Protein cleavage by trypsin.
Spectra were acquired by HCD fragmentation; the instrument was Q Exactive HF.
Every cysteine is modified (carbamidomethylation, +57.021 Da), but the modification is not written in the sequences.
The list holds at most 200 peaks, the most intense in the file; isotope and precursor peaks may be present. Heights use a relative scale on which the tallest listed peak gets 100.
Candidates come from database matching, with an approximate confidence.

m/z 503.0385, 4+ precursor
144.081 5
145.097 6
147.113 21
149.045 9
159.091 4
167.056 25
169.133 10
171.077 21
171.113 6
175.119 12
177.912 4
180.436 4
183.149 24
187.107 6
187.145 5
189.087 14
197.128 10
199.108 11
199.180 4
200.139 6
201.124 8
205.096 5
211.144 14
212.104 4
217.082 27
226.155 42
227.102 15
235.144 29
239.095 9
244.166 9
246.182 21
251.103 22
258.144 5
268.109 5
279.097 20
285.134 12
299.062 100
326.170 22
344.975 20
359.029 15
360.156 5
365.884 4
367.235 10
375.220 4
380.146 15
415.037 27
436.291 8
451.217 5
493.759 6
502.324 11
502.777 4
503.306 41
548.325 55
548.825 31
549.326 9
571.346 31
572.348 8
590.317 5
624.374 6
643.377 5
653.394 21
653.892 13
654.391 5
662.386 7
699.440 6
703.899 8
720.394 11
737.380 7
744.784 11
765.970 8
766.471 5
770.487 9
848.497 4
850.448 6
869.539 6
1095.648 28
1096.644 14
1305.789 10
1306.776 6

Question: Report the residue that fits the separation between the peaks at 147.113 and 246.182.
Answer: Observed difference: 99.069. Matching residue: valine (V). Residue mass: 99.068.

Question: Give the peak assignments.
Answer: 147.11 y1; 189.09 a2; 217.08 b2; 246.18 y2; 326.17 internal-PEV; 365.88 y10^3+; 375.22 y3; 380.15 b3; 436.29 internal-PKPL; 548.33 y10^2+; 548.83 y10^2+ 13C; 549.33 y10^2+ 13C2; 571.35 y5; 572.35 y5 13C; 653.39 y12^2+; 653.89 y12^2+ 13C; 654.39 y12^2+ 13C2; 662.39 internal-PKPLPE; 699.44 y6; 765.97 y14^2+; 766.47 y14^2+ 13C; 770.49 y7; 869.54 y8; 1095.65 y10; 1096.64 y10 13C; 1305.79 y12

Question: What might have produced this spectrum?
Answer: TDYVPKPLPEVAKPVEVK, probability 0.99

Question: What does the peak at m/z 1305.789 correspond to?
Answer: The annotation at m/z 1305.789 is y12, which stands for the last 12 residues (PLPEVAKPVEVK), charge 1+.